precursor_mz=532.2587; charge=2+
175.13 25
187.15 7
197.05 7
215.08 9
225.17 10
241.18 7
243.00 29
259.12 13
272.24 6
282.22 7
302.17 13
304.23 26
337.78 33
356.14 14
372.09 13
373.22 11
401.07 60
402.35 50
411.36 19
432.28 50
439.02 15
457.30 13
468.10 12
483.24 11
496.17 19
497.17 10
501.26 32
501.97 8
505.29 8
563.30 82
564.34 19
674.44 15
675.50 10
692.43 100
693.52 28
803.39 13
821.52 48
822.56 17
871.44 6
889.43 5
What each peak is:
175.13  y1+ +R
304.23  y2+ +E
432.28  y3+ +K
563.30  y4+ +M
282.22  y4++
692.43  y5+ +E
821.52  y6+ +E
411.36  y6++
372.09  b3+ +[+27.9949]-TLE
501.26  b4+ +E
889.43  b7+ +MKE
674.44  y5-H2O+
803.39  y6-H2O+
402.35  y6-H2O++
225.17  b2-H2O+
483.24  b4-H2O+
871.44  b7-H2O+
215.08  a2+
564.34  y4+ isotope
693.52  y5+ isotope
822.56  y6+ isotope
Proposed sequence: [+27.9949]-TLEEMKER - 85%
Molecular formula: C43H74N12O17S
Monoisotopic mass: 1062.5016 Da
Intensity explained: 66%
Cleavages seen: 6 of 7
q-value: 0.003
From protein: Putative TrmH family tRNA/rRNA methyltransferase YacO (yacO, Q06753)
Position in protein: 162-169
Organism: Bacillus subtilis

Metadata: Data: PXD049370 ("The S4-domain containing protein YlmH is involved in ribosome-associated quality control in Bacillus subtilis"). Species sampled: Bacillus subtilis subsp. subtilis str. 168. The proteins underwent trypsin digestion. The peptides were measured on Q Exactive Plus. The fragment scans are low resolution (about ±0.5 m/z).